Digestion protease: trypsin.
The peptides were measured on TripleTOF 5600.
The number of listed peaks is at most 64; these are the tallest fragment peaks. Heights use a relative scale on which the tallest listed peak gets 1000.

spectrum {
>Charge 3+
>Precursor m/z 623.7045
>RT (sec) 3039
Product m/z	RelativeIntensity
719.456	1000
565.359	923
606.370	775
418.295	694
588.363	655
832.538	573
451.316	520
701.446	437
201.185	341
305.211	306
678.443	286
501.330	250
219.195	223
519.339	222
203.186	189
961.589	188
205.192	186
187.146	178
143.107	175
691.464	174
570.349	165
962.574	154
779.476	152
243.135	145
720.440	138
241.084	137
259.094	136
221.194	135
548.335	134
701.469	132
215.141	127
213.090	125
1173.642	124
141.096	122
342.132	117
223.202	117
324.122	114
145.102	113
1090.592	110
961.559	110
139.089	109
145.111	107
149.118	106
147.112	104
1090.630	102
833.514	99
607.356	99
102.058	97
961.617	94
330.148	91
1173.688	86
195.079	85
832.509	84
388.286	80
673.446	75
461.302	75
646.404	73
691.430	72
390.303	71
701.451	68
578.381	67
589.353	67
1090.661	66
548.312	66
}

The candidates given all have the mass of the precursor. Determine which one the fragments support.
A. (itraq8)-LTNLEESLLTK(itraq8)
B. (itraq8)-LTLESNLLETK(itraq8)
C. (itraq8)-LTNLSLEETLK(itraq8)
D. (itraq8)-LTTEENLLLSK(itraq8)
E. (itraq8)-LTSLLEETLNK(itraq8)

The answer is E.

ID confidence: firm, 99%
Assigned peaks: 243.14 int(LE); 305.21 cleaved tag; 390.30 a1; 418.30 b1; 451.32 y1; 501.33 b2-H2O; 519.34 b2; 548.34 y2-NH3; 565.36 y2; 578.38 a3; 588.36 b3-H2O; 606.37 b3; 678.44 y3; 691.46 a4; 701.45 b4-H2O; 719.46 b4; 832.54 b5; 961.59 b6; 1090.63 b7